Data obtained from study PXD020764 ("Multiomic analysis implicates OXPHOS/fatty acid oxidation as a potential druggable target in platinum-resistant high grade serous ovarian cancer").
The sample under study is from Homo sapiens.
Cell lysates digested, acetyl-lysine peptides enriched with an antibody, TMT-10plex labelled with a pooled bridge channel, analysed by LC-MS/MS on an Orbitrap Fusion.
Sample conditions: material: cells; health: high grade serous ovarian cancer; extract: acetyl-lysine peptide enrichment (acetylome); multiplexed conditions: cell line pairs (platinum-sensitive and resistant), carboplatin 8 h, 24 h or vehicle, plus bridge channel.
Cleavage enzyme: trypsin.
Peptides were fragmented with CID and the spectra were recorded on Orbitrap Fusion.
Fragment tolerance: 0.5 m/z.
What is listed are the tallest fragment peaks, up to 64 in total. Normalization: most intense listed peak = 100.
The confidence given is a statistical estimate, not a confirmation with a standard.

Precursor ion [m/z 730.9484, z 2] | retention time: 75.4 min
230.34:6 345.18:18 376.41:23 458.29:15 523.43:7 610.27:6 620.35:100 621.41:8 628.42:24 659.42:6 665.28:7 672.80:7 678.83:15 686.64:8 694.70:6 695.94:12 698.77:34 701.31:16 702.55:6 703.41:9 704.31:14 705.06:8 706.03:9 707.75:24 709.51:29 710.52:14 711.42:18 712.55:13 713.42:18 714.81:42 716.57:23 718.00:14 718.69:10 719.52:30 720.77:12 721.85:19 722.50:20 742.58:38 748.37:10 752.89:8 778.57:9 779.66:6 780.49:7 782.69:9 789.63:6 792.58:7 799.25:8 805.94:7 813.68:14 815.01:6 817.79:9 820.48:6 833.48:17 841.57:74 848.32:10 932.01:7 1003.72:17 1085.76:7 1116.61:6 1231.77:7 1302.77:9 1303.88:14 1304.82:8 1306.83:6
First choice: (tmt)-DIK(ac)NVPFK(tmt) (prob. 99%)
Calculated mass: 1459.8804 Da
Matched intensity: 42%
Bonds covered: 7 of 7
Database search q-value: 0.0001
Protein's organism: Homo sapiens
Precursor neutral mass: 1459.882 Da
Residues the ladder does not order: none
Explained peaks: 345.18 is b1 | 376.41 is y1 | 458.29 is b2 | 523.43 is y2 | 610.27 is b3-H2O | 620.35 is y3 | 621.41 is y3 isotope | 628.42 is b3 | 719.52 is y4 | 721.85 is prec-H2O^2+ | 742.58 is b4 | 833.48 is y5 | 841.57 is b5 | 1003.72 is y6 | 1085.76 is b7 | 1116.61 is y7